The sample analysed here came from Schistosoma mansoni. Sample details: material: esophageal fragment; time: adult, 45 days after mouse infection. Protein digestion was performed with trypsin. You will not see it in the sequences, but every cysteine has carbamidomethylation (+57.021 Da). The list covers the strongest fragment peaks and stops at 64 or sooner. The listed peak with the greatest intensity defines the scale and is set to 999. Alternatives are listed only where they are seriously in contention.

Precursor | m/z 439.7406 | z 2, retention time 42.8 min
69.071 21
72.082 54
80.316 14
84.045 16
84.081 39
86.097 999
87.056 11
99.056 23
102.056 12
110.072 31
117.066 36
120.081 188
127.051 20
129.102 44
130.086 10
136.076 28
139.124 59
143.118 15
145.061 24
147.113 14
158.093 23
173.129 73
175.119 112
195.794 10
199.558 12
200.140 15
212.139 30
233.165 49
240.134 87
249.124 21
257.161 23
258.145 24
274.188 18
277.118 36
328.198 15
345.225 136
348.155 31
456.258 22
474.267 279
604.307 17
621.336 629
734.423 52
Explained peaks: 175.119 = y1 +R, 274.188 = y2 +V, 345.225 = y3 +A, 474.267 = y4 +E, 621.336 = y5 +F, 734.423 = y6 +I, 145.061 = b2 +GS, 258.145 = b3 +I, 158.093 = y1-NH3, 257.161 = y2-NH3, 328.198 = y3-NH3, 456.258 = y4-H2O, 604.307 = y5-NH3, 127.051 = b2-H2O, 240.134 = b3-H2O, 117.066 = a2, 249.124 = internal FE-CO, 277.118 = internal FE, 348.155 = internal FEA, 72.082 = immonium V, 84.045 = immonium E-H2O, 86.097 = immonium L/I, 102.056 = immonium E, 120.081 = immonium F
Candidates, best first:
* GSIFEAVR	99%
Monoisotopic mass: 877.4658 Da | Precursor mass error: +1.0 ppm | Matched intensity: 85% | Backbone bonds with an ion: 6 of 7 | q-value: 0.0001 | Observed mass: 877.467 Da | Stretches of unproven order: G1-S2